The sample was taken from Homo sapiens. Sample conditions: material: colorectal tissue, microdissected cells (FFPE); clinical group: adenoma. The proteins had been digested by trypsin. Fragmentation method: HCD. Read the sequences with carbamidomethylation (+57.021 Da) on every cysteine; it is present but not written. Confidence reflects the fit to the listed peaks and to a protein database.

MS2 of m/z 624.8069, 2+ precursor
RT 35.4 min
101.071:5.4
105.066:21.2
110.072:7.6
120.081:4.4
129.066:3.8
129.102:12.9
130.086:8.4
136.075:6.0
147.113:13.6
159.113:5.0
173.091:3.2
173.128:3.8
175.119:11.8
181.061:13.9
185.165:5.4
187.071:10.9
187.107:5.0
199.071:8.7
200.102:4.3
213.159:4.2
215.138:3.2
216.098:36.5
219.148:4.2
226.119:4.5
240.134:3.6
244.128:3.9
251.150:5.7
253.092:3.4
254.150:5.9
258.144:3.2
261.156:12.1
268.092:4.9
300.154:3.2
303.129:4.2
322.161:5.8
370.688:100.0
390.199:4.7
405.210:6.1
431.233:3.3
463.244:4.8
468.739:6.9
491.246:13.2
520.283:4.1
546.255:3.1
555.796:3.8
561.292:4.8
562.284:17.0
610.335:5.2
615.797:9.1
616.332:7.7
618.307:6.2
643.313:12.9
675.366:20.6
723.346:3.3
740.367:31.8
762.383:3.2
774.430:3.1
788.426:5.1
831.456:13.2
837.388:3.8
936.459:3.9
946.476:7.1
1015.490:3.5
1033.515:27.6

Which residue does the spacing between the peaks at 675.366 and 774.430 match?
The observed gap, 99.064, agrees with the residue mass of valine (V), 99.068.

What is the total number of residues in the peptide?
It contains 12 residues.

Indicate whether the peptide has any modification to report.
Yes; deamidation on N4.

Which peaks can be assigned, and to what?
y1+: 147.113
y2+: 261.156
y3+: 390.199
y4+: 491.246
y5+: 562.284
y6+: 675.366
y7+: 774.430
y8+: 831.456
y9+: 946.476
y10+: 1033.515
b2+: 216.098
b3+: 303.129
y1-H2O+: 129.102
y1-NH3+: 130.086
y2-NH3+: 244.128
b2-NH3+: 199.071
precursor-H2O++: 615.797
imm Q: 101.071

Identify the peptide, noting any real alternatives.
  SQSN[+0.9840]GVLATENK - almost certain

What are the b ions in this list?
b2 and b3.

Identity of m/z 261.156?
Assignment for m/z 261.156: y2+, i.e. the last 2 residues (NK), charge 1+.

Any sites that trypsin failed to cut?
No missed sites.

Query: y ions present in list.
y1, y2, y3, y4, y5, y6, y7, y8, y9 and y10.